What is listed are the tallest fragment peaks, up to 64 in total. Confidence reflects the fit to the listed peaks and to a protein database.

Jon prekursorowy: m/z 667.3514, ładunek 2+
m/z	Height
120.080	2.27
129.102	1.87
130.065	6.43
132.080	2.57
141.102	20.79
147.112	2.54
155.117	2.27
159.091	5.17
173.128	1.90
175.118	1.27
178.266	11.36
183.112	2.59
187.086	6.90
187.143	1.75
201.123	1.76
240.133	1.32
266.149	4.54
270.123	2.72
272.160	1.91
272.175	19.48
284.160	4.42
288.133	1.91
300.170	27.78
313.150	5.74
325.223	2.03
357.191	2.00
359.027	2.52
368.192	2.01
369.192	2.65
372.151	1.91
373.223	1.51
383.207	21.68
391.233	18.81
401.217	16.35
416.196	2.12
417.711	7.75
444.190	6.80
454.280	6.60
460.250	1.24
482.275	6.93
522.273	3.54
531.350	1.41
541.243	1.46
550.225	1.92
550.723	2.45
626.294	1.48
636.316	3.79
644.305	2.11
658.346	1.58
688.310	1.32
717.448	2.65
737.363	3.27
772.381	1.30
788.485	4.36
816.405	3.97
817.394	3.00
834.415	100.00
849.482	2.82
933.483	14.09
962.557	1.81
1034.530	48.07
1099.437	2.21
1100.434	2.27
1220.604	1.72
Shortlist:
  LWTVPTNMPFK	very strong, 99%
PTMs: none
Explained intensity: 75%
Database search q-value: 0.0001
From protein: Oligodendrocyte-myelin glycoprotein (OMG, A0A096N4E2)
Neutral mass: 1332.688 Da
What each peak is: {"120.080": "imm F", "129.102": "y1-H2O+", "147.112": "y1+", "159.091": "imm W", "173.128": "int(TV-CO)", "183.112": "int(TV-H2O)", "201.123": "int(TV)", "270.123": "int(WT-H2O)", "272.175": "a2+", "288.133": "int(WT)", "300.170": "b2+", "313.150": "int(PTN)", "373.223": "a3+", "383.207": "b3-H2O+", "391.233": "y3+", "401.217": "b3+", "417.711": "y7++", "444.190": "int(PTNM)", "482.275": "b4-H2O+", "522.273": "y4+", "541.243": "int(PTNMP)", "636.316": "y5+", "658.346": "p-H2O++", "688.310": "int(PTNMPF)", "737.363": "y6+", "816.405": "y7-H2O+", "817.394": "y7-NH3+", "834.415": "y7+", "933.483": "y8+", "1034.530": "y9+", "1220.604": "y10+"}

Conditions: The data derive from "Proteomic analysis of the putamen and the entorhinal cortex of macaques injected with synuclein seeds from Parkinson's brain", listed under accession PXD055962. Baboons were injected in the striatum with small or large alpha-synuclein proteopathic seeds purified from Parkinson's disease brains to study prion-like spreading in primates. Proteomics of the putamen (local) and entorhinal cortex (distant) was performed to assess temporal and spatial responses to seed injection. The sample: organism: Papio (baboon). Protease for the digest: trypsin. Spectra were acquired by HCD fragmentation; the instrument was Orbitrap Fusion Lumos.